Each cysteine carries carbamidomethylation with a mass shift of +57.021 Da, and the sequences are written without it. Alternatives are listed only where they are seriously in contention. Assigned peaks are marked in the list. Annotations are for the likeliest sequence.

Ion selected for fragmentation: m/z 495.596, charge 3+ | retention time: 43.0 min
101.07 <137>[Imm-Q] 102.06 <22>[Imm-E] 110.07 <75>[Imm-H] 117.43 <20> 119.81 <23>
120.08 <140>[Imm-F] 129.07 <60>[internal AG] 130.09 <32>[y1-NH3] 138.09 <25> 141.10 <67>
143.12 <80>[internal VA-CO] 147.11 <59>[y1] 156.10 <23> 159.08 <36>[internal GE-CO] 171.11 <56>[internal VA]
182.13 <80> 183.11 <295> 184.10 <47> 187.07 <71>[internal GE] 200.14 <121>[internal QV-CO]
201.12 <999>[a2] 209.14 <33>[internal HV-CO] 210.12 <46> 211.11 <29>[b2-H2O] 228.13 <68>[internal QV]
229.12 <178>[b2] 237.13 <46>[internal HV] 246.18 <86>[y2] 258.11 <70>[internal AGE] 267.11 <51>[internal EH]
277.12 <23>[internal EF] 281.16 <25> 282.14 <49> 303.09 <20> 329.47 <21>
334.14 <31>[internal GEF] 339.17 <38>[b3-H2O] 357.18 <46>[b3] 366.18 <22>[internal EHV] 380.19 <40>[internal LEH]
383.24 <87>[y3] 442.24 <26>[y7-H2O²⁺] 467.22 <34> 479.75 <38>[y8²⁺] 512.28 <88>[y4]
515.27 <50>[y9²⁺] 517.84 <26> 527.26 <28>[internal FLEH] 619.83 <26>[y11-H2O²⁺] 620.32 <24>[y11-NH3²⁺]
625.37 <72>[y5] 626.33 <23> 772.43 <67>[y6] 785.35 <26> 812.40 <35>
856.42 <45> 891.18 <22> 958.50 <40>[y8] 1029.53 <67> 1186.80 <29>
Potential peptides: {"DLQVAGEFLEHVK": "99%"}
Modified residues: none | Molecular formula: C67H105N17O21 | Share of listed intensity explained: 75% | Bond coverage: 10 of 12 | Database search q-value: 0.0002 | From protein: Complement component C9 (c9, A0A1S3LT49)

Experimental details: organism=Salmo salar. Recorded for this sample: material: blood serum. The proteins had been digested by trypsin. Fragmentation by HCD; spectra measured on Q Exactive.